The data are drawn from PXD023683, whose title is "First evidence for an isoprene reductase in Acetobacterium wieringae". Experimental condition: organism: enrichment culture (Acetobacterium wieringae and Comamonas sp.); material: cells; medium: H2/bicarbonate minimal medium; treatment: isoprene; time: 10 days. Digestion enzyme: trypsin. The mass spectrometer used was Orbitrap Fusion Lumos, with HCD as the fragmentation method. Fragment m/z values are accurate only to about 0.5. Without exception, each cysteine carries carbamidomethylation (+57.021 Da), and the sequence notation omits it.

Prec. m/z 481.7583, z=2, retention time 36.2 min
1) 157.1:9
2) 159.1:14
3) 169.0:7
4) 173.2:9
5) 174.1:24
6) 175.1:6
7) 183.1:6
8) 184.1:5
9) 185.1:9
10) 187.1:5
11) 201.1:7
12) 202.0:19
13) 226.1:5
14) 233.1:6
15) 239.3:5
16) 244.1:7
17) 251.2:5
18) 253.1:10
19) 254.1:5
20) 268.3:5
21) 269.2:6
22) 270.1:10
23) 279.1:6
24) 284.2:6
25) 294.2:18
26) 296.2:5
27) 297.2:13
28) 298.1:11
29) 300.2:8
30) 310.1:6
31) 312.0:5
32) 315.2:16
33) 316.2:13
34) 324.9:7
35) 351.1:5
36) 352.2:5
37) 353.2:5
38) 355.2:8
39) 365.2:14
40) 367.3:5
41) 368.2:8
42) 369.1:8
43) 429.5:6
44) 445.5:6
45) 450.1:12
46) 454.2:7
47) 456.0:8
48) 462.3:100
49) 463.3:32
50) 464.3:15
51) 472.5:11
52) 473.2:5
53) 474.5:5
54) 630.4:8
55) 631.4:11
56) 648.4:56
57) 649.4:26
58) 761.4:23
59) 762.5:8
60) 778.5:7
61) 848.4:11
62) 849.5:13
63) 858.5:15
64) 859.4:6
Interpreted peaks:
imm. W 159.1
a2 174.1
b2-NH3 185.1
b2 202.0
y2 294.2
b3-H2O 297.2
b3 315.2
y3 365.2
y4 462.3
y4 iso1 463.3
y5-NH3 631.4
y5 648.4
y5 iso1 649.4
y6 761.4
y6 iso1 762.5
y7 848.4
First choice: NSLWPAFK, 0.99
Theoretical neutral mass: 961.5022 Da; Intensity explained: 53%; Backbone bonds with an ion: 6 of 7; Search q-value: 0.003; Precursor neutral mass: 961.502 Da